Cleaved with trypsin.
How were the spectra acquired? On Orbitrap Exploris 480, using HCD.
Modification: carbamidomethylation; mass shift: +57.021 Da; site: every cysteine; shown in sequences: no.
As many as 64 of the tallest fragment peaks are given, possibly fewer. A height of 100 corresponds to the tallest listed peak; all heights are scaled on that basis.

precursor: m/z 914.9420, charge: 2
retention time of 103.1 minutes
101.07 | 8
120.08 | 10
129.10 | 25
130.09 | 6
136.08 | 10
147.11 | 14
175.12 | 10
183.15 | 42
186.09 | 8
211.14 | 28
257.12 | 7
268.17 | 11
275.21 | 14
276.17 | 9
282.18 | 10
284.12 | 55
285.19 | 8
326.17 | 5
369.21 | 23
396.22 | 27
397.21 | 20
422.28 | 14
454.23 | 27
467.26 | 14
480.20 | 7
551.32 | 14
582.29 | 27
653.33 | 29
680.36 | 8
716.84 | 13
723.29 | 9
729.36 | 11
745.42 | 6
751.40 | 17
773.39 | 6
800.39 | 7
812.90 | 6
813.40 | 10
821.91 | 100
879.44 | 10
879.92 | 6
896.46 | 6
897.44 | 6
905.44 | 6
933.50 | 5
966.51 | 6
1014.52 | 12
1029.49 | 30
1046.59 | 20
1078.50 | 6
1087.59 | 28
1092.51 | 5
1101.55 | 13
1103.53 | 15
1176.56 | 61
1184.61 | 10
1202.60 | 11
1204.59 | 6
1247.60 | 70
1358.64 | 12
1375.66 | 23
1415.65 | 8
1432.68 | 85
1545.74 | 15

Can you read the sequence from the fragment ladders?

Neutral mass 1827.869 Da (precursor m/z 914.9420, 2+).

y series, reading in from the C-terminus, initial value water plus a proton (19.018):
y1 147.11: +128.09 = K
y2 275.21: +128.10 = K
y3 422.28: +147.07 = F
y4 551.32: +129.04 = E
y5 680.36: +129.04 = E
y6 751.40: +71.04 = A
y8 1029.49: +278.09 = a mass that would fit D + Y, or F + M, or M + M(+15.99)
y9 1176.56: +147.07 = F
y10 1247.60: +71.04 = A
y11 1375.66: +128.06 = Q
y12 1432.68: +57.02 = G
Step from the final y ion to the whole peptide (MH+): 396.20 = an open gap

b ions, from the N-terminus, starting at a proton (1.007):
b? 284.12: +283.11 = a mass that would fit P + W
b? 397.21: +113.09 = L/I
b? 454.23: +57.02 = G
b? 582.29: +128.06 = Q
b? 653.33: +71.04 = A
b? 800.39: +147.06 = F

Putting the steps together: {283.11}LGQAF{278.09}AEEFKK. This is not a full sequence. Mass does not tell L from I, so L stands for either.

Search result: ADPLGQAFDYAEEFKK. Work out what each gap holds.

ADP accounts for the 283.11 gap (calc. 283.117).
DY accounts for the 278.09 gap (calc. 278.090).
Peptide mass: 1827.868 Da (calculated).

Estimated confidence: 0.99
Labelled peaks: 101.07 = immonium Q; 120.08 = immonium F; 129.10 = y1-18; 130.09 = y1-17; 136.08 = immonium Y; 147.11 = y1; 183.15 = int. PL-28; 186.09 = int. GQ; 211.14 = int. PL; 257.12 = int. GQA; 268.17 = int. PLG; 275.21 = y2; 276.17 = int. FK; 284.12 = b3; 326.17 = int. DPL; 369.21 = a4; 396.22 = int. PLGQ; 397.21 = b4; 422.28 = y3; 454.23 = b5; 551.32 = y4; 582.29 = b6; 653.33 = b7; 680.36 = y5; 716.84 = y12^2; 751.40 = y6; 773.39 = y13^2; 800.39 = b8; 812.90 = y14-18^2; 813.40 = y14-17^2; 821.91 = y14^2; 897.44 = y7-17; 1029.49 = y8; 1176.56 = y9; 1247.60 = y10; 1358.64 = y11-17; 1375.66 = y11; 1415.65 = y12-17; 1432.68 = y12